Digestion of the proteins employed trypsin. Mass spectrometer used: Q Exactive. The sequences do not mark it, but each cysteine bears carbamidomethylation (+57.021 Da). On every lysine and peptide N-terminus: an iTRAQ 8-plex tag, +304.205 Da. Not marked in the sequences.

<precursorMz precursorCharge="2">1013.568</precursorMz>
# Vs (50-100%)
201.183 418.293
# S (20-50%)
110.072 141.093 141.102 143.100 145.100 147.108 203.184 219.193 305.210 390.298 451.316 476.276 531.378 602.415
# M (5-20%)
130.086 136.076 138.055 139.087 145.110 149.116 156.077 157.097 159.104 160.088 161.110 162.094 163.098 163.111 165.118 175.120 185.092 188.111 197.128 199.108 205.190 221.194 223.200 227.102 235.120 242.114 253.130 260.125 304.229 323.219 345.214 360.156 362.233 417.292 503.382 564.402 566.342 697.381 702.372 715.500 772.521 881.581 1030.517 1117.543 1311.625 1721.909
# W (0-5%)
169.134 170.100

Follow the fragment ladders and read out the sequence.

With m/z 1013.568 and charge 2+, the precursor has a neutral mass of 2025.121 Da.

y-ion ladder, read starting at the C-terminus, from H2O plus a proton (19.018):
y1 451.316: +432.298 = K(+304.21)
y2 566.342: +115.026 = D
y3 697.381: +131.039 = M
y(n) 1030.517: +333.136 = tentatively F + W, order unknown
y(n) 1117.543: +87.026 = S
y(n) 1311.625: +194.082 = tentatively G + H, order unknown
Beyond the last y ion, up to the whole peptide (MH+): 714.50 = a stretch that the mass alone does not identify

Starting from a proton (1.007), the b series reads from the N-terminus:
b1 418.293: +417.286 = L/I with the terminal +304.21
b2 531.378: +113.085 = L/I
b3 602.415: +71.037 = A
b4 715.500: +113.085 = L/I
b5 772.521: +57.021 = G

Given the precursor mass, the b ion at 772.521 and the y ion at 1117.543 break bonds that are 137.07 apart: H

These steps get as far as LLALGHS<333.136>MDK, leaving the gaps open. Mass does not tell L from I, so L stands for either.

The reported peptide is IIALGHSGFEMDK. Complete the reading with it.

333.136 = GFE (calculated 333.132)
Total: 2025.118 Da calculated, 2025.121 Da from the precursor.

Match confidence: 99%
Matched peaks:
H immonium 110.07
intact tag 305.21
a1 390.30
b1 418.29
y1 451.32
a2 503.38
b2 531.38
y2 566.34
b3 602.42
y3 697.38
b4 715.50
b5 772.52
y6 1030.52
y7 1117.54
y9 1311.63